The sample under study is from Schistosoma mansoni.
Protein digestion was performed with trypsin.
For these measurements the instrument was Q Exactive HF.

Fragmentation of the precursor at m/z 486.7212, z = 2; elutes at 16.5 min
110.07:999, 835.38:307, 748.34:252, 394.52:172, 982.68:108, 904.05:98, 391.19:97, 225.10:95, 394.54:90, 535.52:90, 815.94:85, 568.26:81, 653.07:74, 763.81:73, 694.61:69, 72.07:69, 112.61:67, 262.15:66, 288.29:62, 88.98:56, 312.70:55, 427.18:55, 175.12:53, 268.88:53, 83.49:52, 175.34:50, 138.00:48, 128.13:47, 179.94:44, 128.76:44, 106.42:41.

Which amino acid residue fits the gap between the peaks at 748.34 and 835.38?
gap=87.04; residue=serine (S); residue mass=87.03

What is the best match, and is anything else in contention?
HSLEDESR 99%

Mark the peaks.
Imm-H at 110.07 | y1+ at 175.12 | b2+ at 225.10 | y2+ at 262.15 | y3+ at 391.19 | y6+ at 748.34 | y7+ at 835.38